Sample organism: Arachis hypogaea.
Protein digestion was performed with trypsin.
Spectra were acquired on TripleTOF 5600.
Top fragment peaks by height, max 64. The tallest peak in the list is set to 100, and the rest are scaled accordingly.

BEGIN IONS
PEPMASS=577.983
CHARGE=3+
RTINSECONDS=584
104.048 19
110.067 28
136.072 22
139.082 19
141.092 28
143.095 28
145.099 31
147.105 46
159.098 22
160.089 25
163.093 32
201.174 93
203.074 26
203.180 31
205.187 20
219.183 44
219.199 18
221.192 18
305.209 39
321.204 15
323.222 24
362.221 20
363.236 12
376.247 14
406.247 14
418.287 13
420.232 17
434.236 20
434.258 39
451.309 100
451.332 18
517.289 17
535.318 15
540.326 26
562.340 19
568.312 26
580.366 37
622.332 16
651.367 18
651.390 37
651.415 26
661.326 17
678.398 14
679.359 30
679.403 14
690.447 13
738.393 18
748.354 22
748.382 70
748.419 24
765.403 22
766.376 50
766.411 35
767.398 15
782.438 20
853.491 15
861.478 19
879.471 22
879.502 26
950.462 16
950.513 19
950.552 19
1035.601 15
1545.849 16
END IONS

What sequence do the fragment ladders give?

The precursor ion (m/z 577.983, charge 3+) has a neutral mass of 1730.927 Da.

Starting from water plus a proton (19.018), the y series reads from the C-terminus:
y2 580.366: +561.348 = maybe E + K(+304.21); order not shown
y3 651.390: +71.024 = A
y4 782.438: +131.048 = M
y5 853.491: +71.053 = A
The gap from the last y ion to the whole peptide (MH+) is 878.44, which corresponds to a stretch that the mass alone does not identify

b series (read from the N-terminus; start 1.007, a proton):
b1 434.258: +433.251 = E with the terminal +304.21
b3 622.332: +188.074 = maybe G + M, or S + T; order not shown
b4 679.359: +57.027 = G
b5 766.376: +87.017 = S
b6 879.471: +113.095 = L/I
b7 950.513: +71.042 = A

Combined: [+304.2054]-E<188.074>GSLAMA<561.348>. These steps give only the mass of each gap. L is written for L/I.

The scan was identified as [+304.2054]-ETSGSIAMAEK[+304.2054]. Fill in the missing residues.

TS accounts for the 188.074 gap (calc. 188.080).
EK[+304.2054] accounts for the 561.348 gap (calc. 561.343).
The peptide's calculated mass is 1730.933 Da.

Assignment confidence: 99%
What each peak is:
  748.38 b5-H2O
  766.38 b5
  434.26 b1
  580.37 y2
  651.39 y3
  679.36 b4
  879.47 b6
  765.40 y4-NH3
  782.44 y4
  861.48 b6-H2O
  562.34 y2-H2O
  950.51 b7
  651.37 a4
  738.39 a5
  517.29 b2-H2O
  622.33 b3
  853.49 y5
  1035.60 y7-H2O